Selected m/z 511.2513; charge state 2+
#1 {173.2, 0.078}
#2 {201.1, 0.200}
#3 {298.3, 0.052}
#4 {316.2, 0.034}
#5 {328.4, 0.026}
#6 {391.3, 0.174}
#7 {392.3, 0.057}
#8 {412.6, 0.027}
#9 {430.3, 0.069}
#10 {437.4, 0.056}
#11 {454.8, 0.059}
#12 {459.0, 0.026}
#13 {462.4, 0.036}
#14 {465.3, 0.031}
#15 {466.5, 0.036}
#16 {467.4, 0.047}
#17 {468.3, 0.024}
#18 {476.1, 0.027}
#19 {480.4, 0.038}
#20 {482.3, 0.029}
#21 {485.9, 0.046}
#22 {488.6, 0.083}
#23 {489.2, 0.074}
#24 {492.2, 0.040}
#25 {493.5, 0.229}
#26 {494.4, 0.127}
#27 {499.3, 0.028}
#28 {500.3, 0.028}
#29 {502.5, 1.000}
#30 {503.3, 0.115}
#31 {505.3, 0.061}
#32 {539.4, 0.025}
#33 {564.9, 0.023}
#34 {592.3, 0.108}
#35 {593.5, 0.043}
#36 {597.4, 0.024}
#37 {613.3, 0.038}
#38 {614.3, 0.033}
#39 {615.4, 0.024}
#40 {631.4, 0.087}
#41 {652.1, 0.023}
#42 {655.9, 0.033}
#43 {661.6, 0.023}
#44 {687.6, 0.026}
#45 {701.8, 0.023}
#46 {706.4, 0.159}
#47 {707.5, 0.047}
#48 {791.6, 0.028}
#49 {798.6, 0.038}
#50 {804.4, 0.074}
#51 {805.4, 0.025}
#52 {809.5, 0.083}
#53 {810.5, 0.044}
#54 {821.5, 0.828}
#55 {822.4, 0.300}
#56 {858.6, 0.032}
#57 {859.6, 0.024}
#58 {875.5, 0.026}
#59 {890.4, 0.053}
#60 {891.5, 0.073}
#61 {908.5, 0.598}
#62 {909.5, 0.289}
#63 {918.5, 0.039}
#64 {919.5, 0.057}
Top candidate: ISDNSNPFK
Confidence in the match: 99%
Elemental formula: C44H68N12O16
Mass error: +0.4 ppm
Cleavages seen: 7 of 8
Precursor neutral mass: 1020.488 Da
Order taken from the database: P7-F8
Assignments:
* 502.5 = parent-H2O++
* 821.5 = y7
* 908.5 = y8
* 822.4 = y7 M+1
* 909.5 = y8 M+1
* 201.1 = b2
* 391.3 = y3
* 706.4 = y6
* 592.3 = y5
* 631.4 = b6
* 173.2 = a2
* 804.4 = y7-NH3
* 891.5 = y8-NH3
* 430.3 = b4
* 505.3 = y4
* 392.3 = y3 M+1
* 890.4 = y8-H2O
* 298.3 = b3-H2O
* 707.5 = y6 M+1
* 593.5 = y5 M+1
* 613.3 = b6-H2O
* 316.2 = b3
* 499.3 = b5-H2O
* 500.3 = b5-NH3
* 875.5 = b8
* 805.4 = y7-NH3 M+1

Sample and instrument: Species listed for the study: Bathymodiolus thermophilus and Bathymodiolus azoricus. The sample: material: gill tissue. Protease: trypsin. Expect fragment mass errors of up to 0.5 m/z.